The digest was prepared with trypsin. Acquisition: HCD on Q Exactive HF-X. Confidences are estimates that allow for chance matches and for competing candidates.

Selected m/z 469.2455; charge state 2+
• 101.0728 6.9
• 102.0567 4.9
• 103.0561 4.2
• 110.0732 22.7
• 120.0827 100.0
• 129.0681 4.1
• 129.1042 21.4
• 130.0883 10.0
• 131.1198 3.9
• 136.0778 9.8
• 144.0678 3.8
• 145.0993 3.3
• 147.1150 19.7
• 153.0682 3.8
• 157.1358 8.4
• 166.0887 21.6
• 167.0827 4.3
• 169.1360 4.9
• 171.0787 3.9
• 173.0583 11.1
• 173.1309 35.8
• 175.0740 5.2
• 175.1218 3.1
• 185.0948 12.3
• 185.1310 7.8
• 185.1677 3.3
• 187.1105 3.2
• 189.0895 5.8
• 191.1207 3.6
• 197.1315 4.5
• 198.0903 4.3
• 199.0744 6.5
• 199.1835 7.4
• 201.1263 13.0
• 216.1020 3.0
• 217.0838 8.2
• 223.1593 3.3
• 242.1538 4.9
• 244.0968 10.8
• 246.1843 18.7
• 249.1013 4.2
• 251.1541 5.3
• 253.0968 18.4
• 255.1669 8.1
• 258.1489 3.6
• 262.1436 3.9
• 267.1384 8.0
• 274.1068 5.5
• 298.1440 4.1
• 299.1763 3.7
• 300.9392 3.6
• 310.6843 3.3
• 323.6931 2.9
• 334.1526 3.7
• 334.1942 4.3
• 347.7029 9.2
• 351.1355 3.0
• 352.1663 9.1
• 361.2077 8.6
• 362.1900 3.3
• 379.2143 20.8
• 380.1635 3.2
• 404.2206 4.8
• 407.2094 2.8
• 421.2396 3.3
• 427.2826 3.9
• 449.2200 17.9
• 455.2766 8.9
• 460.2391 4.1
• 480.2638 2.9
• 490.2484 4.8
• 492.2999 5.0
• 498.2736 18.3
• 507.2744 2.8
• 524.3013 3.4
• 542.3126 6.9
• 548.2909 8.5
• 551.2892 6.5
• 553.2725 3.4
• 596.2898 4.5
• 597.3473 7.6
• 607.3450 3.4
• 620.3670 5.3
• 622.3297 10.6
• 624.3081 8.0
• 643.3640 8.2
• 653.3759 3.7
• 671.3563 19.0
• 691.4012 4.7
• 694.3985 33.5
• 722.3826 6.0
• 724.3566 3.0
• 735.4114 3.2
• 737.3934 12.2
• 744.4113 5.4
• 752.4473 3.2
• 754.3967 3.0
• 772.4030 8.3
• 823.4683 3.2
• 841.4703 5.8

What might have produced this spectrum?
1. DSLAFAADK | 90%

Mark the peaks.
{"120.0827": "imm F", "129.1042": "y1-H2O", "130.0883": "y1-NH3", "147.1150": "y1", "175.0740": "a2", "262.1436": "y2", "298.1440": "b3-H2O", "404.2206": "y4", "460.2391": "parent-H2O++", "551.2892": "y5", "622.3297": "y6", "735.4114": "y7"}
Probable second peptide in the scan: LQHLQATDGAFPVHDVK [z=4] - b2 242.1538, y2 246.1843, b3 379.2143, b4 492.2999, y4 498.2736, y5 597.3473, b6 691.4012, y6 694.3985, y7 841.4703